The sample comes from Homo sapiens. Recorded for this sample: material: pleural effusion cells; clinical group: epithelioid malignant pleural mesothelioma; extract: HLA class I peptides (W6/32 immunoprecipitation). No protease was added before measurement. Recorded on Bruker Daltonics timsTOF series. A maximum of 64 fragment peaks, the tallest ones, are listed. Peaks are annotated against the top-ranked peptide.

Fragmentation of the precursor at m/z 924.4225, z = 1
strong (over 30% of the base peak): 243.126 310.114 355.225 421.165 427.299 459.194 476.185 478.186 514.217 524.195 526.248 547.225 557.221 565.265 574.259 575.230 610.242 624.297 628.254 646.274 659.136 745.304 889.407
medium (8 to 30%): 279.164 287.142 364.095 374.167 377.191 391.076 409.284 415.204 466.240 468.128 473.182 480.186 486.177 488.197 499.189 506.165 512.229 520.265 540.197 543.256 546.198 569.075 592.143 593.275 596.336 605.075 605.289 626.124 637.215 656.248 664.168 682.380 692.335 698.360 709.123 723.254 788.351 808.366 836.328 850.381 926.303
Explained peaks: 279.164 (y2); 488.197 (b5); 575.230 (b6); 646.274 (b7); 605.289 (y6-H2O); 557.221 (b6-H2O); 628.254 (b7-H2O)
Peptide call: TEAADSAFL (high, 90%)
Theoretical neutral mass: 923.4236 Da; Mass error: -9.1 ppm; Intensity explained: 19%; Protein: Rab proteins geranylgeranyltransferase component A 1 (CHM, P24386); Precursor neutral mass: 923.415 Da; Order not fixed by the main ion series: T1-D5, F8-L9